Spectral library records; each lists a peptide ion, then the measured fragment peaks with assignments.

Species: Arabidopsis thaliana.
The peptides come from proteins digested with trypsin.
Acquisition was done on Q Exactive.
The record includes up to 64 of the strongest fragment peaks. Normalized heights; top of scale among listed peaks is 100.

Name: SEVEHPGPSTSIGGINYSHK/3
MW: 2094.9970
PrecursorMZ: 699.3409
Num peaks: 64
147.113 4 y1
157.096 2 int. PS-28
159.091 4
170.116 3
173.127 4
175.119 3
185.092 3 int. PS
189.087 13 a2
215.139 4
217.082 20 b2
225.097 4 int. SH
243.134 2
246.155 5
266.162 3 y2-18
267.109 2 int. EH
272.172 2
284.169 5 y2
310.176 3
314.171 3
316.146 3 b3
366.176 5 int. VEH
371.202 5 y3
381.198 3 y6^2
407.015 3
409.707 3 y7^2
438.220 15 y8^2
471.731 3
494.762 7 y9^2
502.219 4 b10-18^2
503.768 5
504.680 7
515.242 7
536.737 10
545.744 11 b11-18^2
554.257 5 a5
560.277 13
582.252 10 b5
597.793 3
631.294 4
648.308 22 y5
659.345 12
687.656 3
714.355 6
757.878 17 y15^2
761.390 4 y6
787.370 3
818.408 22 y7
822.406 5
857.423 10 y8-18
875.434 100 y8
894.414 3
940.966 11
952.445 10
988.520 13 y9
1021.455 8 b10
1029.472 4
1050.496 3
1058.325 3
1075.541 13 y10
1082.506 4
1083.473 6
1090.476 23 b11-18
1108.488 26 b11
1335.625 5 b14
Conf.: very high, 99%

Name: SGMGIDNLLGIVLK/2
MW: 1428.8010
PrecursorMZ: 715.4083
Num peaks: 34
141.090 7
147.111 14 y1
153.378 8
155.548 6
203.512 10
229.154 11
260.195 14 y2
275.173 39
276.099 13 b3
284.196 11 int. LLG
293.183 45
297.102 13
310.151 10
317.130 24
333.120 31 b4
335.138 64
336.134 4
343.223 46
359.260 27 y3
361.232 25
372.239 14
373.234 7
418.211 18
447.741 11
503.788 31
529.366 44 y5
557.313 14
642.451 27 y6
676.350 17
706.400 17 p-18^2
755.535 17 y7
869.577 27 y8
984.606 100 y9
1154.704 63 y11
Conf.: very high, 99%

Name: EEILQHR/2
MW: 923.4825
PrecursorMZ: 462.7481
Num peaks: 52
141.101 1
147.112 2
149.045 4
167.055 10
169.133 4
175.118 11 y1
195.076 3
197.127 2
198.057 2
199.180 3
213.087 2
215.139 2
223.062 2
225.041 2
231.096 10 a2
233.131 7
241.081 5 b2-18
241.932 1
259.091 14 b2
261.125 6
277.164 2 y4^2
295.150 2 y2-17
312.180 12 y2
317.948 3
326.169 2
333.705 6 y5^2
341.018 6
346.660 1
354.165 4 b3-18
359.027 100
360.024 12
372.175 2 b3
376.154 3
393.192 3
423.210 3 y3-17
429.087 48
440.235 31 y3
445.119 5
446.117 1
453.744 18 p-18^2
488.282 2
503.820 5
515.664 2
518.281 2
547.282 29
553.319 32 y4
662.307 9
666.402 22 y5
768.684 2
775.378 3
785.378 5
795.446 3 y6
Conf.: very high, 99%

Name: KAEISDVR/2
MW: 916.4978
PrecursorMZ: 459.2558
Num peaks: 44
147.112 3
152.722 1
155.117 5
158.092 3 y1-17
167.055 1
175.118 12 y1
182.129 1 b2-18
183.112 6 b2-17
191.414 1
200.139 4 b2
201.086 3 int. AE
201.120 1 int. IS
213.124 2 b4-17^2
217.986 2
225.043 3
235.995 2
239.092 2
249.160 2
253.091 3
257.160 3 y2-17
274.186 100 y2
302.131 2 int. SDV
311.169 5 b3-18
312.153 3 b3-17
313.990 3
316.001 6
329.180 4 b3
394.223 2
414.267 4
442.270 3
450.247 4 p-18^2
450.740 17 p-17^2
476.248 12 y4
503.813 5
531.236 2
589.330 19 y5
627.304 7
644.323 33 b6
700.363 4 y6-18
718.369 58 y6
753.400 3
789.406 85 y7
800.393 4
864.160 3
Conf.: very high, 99%

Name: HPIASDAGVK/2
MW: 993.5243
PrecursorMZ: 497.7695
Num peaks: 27
147.112 31 y1
160.527 5
168.925 6
183.149 22 int. PI-28
186.122 6
193.071 6
211.144 11 int. PI
217.211 6
235.117 43 b2
304.502 7
330.190 14 b3-18
374.238 35 y4
429.238 42 y9^2
432.210 10
441.230 11
488.762 100 p-18^2
492.289 24
503.869 20
563.362 20
581.921 10
603.286 29 b6-18
647.332 56 y7
731.343 20 b8-18
749.350 27 b8
760.414 48 y8
848.416 11 b9
857.467 90 y9
Conf.: very high, 99%

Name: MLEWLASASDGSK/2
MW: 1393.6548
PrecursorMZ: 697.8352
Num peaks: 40
144.628 4
157.098 5
159.091 7 imm(W)
175.096 17
177.111 93
215.138 7
217.136 32 a2
221.138 15
245.131 15 b2
265.164 7
283.178 8
286.139 10
291.166 6 y3
298.313 6
316.129 7
354.216 6
374.173 20 b3
389.161 7 y4-17
406.191 7 y4
408.722 10
415.251 6
429.823 6
459.555 7
465.235 9
481.761 6
500.601 6
503.745 13
503.819 11
569.263 7
651.293 19 y7
658.033 7
680.416 21
722.325 49 y8
816.431 100
835.411 30 y9
929.513 14
962.502 21
1021.494 30 y10
1150.523 20 y11
1179.625 8
Conf.: very high, 99%